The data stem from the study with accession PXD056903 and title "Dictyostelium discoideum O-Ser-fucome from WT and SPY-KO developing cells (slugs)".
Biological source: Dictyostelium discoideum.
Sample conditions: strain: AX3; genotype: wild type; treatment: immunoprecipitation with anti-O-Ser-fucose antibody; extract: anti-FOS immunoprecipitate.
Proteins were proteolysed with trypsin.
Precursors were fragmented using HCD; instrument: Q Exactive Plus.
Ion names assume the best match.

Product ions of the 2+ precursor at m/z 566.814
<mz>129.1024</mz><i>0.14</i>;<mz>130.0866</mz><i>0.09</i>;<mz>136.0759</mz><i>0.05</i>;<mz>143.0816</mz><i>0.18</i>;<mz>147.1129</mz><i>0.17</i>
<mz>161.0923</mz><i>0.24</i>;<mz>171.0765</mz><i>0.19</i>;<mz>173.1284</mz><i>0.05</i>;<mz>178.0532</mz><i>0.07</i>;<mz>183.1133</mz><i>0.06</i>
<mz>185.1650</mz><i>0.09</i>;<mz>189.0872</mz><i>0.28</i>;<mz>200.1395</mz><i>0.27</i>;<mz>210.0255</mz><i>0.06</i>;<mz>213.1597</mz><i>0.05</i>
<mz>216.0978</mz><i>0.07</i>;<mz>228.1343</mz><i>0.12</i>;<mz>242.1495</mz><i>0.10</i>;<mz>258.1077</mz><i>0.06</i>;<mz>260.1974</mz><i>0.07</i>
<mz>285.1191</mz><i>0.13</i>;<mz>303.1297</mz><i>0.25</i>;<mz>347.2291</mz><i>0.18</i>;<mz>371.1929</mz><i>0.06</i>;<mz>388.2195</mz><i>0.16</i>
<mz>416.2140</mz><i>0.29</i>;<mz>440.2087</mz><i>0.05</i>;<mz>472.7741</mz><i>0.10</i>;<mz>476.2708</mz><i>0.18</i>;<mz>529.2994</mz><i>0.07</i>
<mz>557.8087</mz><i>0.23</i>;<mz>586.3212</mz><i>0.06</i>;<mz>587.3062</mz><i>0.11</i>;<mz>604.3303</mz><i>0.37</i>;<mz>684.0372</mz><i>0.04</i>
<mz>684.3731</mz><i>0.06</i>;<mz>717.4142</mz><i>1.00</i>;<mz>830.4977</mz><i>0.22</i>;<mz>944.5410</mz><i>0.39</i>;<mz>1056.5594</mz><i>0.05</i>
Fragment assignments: 129.1024: y1-H2O | 130.0866: y1-NH3 | 147.1129: y1 | 161.0923: a2 | 171.0765: b2-H2O | 189.0872: b2 | 200.1395: int. NI-CO | 216.0978: int. TN | 228.1343: int. NI | 242.1495: int. LQ | 258.1077: int. QE | 260.1974: y2 | 285.1191: b3-H2O | 303.1297: b3 | 347.2291: y3 | 371.1929: int. LQE | 388.2195: a4 | 416.2140: b4 | 472.7741: y8^2 | 476.2708: y4 | 529.2994: b5 | 557.8087: prec-H2O^2 | 586.3212: y5-H2O | 587.3062: y5-NH3 | 604.3303: y5 | 717.4142: y6 | 830.4977: y7 | 944.5410: y8
Candidates:
* STNILQESLK (confidence 99%)
Elemental formula: C48H85N13O18; Intensity explained: 87%; Cleavages seen: 8 of 9; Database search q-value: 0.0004; From protein: Nuclear pore protein (nup62, Q86IX4); Residues: 687-696; Species: Dictyostelium discoideum; Measured neutral mass: 1131.613 Da